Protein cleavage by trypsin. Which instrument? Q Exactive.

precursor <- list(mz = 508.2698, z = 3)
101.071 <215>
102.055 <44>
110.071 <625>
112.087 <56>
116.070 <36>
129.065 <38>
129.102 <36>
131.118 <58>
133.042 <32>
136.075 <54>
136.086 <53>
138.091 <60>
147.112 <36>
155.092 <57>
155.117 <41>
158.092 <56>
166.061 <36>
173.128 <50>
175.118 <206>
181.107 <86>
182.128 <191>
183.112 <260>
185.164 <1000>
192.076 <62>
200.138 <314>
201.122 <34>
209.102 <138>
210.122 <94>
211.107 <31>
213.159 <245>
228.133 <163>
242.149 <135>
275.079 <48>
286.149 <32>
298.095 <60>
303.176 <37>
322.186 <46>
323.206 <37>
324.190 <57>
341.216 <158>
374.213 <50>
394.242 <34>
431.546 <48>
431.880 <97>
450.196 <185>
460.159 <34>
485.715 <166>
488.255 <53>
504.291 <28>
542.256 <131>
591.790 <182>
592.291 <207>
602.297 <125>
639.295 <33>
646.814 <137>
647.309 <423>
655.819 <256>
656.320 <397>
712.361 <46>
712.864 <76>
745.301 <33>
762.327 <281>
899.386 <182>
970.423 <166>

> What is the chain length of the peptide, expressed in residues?
13 residues.

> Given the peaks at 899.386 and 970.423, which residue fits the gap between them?
The distance between the peaks is 71.037, which fits the residue mass of alanine (A), 71.037.

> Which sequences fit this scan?
1. VIQVIAHC(cam)NNAQR, 0.99

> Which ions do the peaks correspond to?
{"immonium Q": 101.071, "immonium H": 110.071, "immonium R-NH3": 112.087, "immonium C(cam)": 133.042, "y1-NH3+": 158.092, "y1+": 175.118, "internal AH-CO": 181.107, "a2+": 185.164, "internal QV-CO": 200.138, "internal AH": 209.102, "b2+": 213.159, "internal QV": 228.133, "internal IQ": 242.149, "internal C(cam)N": 275.079, "y2-NH3+": 286.149, "internal HC(cam)": 298.095, "y2+": 303.176, "internal IAH": 322.186, "b3-H2O+": 323.206, "b3-NH3+": 324.190, "b3+": 341.216, "y3+": 374.213, "y7++": 450.196, "internal C(cam)NNA": 460.159, "y8++": 485.715, "y4+": 488.255, "y9++": 542.256, "y10++": 591.790, "y10++ isotope": 592.291, "y5+": 602.297, "y11-NH3++": 647.309, "y11++": 655.819, "y11++ isotope": 656.320, "y12++": 712.361, "y12++ isotope": 712.864, "y6-NH3+": 745.301, "y6+": 762.327, "y7+": 899.386, "y8+": 970.423}

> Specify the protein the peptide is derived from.
Annexin (Bm10656, A0A1I9GD77), residues 68 to 80 (not unique: other genes encoding it, 1).

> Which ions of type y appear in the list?
y1, y2, y3, y4, y5, y6, y7, y8, y9, y10, y11 and y12.